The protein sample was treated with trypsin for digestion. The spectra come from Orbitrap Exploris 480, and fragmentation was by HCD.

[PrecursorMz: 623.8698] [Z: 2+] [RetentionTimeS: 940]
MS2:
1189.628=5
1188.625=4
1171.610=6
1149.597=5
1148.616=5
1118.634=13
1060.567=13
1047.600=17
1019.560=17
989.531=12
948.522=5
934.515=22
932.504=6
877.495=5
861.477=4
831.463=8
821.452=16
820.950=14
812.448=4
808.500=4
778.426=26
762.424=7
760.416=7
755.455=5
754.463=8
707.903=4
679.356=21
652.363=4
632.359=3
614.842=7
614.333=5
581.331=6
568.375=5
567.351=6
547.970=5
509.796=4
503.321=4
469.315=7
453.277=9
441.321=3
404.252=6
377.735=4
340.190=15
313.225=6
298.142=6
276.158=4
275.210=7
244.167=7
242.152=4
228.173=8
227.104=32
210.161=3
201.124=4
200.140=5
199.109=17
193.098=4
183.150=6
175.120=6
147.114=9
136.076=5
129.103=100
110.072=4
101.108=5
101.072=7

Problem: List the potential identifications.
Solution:
- KALGVVGGYVAGR	99%

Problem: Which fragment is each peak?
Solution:
101.108 → a1
136.076 → imm. Y
175.120 → y1
200.140 → b2
242.152 → internal-ALG
313.225 → b3
441.321 → a5
469.315 → b5
679.356 → y7
778.426 → y8
877.495 → y9
934.515 → y10
1047.600 → y11
1118.634 → y12

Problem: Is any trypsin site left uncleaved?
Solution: The count is 1, after K1.